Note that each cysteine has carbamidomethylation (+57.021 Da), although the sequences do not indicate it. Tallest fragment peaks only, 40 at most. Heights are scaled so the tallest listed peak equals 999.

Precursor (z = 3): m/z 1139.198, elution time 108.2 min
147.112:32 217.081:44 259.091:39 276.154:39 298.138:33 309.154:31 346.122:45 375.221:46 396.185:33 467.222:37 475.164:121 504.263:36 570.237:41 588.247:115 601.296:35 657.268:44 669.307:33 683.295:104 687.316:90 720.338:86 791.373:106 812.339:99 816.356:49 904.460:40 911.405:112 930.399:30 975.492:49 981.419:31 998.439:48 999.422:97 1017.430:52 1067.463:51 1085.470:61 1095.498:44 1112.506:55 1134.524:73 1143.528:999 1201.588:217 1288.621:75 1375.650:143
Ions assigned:
147.112,y1
276.154,y2
375.221,y3
504.263,y4
720.338,y6
791.373,y7
904.460,y8
975.492,y9
1201.588,y11
601.296,y11++
1288.621,y12
1375.650,y13
1143.528,y22++
217.081,b2
346.122,b3
475.164,b4
588.247,b5
687.316,b6
816.356,b7
930.399,b8
1017.430,b9
1134.524,y22-H2O++
570.237,b5-H2O
669.307,b6-H2O
999.422,b9-H2O
1112.506,b10-H2O
259.091,internal EE
298.138,internal PEA
309.154,internal PPN
396.185,internal PPNS
467.222,internal PPNSA
Candidates, best first:
1) SEEEIVENSIPPNSATDEVSSPEALASEEVEK	firm, 99%
Bond coverage: 20 of 31; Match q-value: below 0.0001; Residues the ladder does not order: S1-E2, P11-V19, P22-E23, S27-E28

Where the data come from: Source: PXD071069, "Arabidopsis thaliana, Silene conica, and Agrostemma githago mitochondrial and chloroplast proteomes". Conditions of this sample: organism: Arabidopsis thaliana; strain: Col-0; material: purified chloroplasts from rosette leaves; time: about 9 weeks after sowing; medium: potting mix, short day (10 h light); extract: PreOmics iST lysis, S-trap tryptic digest. Digestion was done with trypsin. Fragmentation: HCD; instrument: Q Exactive HF.